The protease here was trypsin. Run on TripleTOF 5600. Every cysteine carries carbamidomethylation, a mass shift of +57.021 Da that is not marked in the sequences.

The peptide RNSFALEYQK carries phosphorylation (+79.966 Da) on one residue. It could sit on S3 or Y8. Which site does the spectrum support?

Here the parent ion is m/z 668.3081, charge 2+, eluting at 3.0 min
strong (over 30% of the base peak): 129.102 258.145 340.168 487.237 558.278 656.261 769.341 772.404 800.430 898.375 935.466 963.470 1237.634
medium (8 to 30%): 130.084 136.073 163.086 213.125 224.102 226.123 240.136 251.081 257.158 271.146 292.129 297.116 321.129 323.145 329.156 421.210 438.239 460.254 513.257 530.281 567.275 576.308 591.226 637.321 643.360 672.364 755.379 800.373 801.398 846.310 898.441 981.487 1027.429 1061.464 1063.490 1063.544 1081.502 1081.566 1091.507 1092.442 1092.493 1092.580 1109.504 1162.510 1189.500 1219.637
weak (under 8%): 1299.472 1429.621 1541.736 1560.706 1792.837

Fits S3, not Y8: b(5)+ at 656.261, b(6)+ at 769.341 and b(7)+ at 898.375. The modification lies on S3, hence RNS[Phospho]FALEYQK.

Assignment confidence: firm, 99%
Peak annotations:
b(7)+: 898.38
b(5)-H3PO4+: 558.28
y(1)-H2O+: 129.10
y(2)-NH3+: 258.15
b(3)-H3PO4+: 340.17
b(5)+: 656.26
b(6)+: 769.34
b(8)-H3PO4+: 963.47
b(4)-H3PO4+: 487.24
imm. Y: 136.07
b(8)+: 1061.46
b(2)+: 271.15
y(3)+: 438.24
b(9)+: 1189.50
b(9)-H3PO4+: 1091.51
y(3)-NH3+: 421.21
y(4)+: 567.28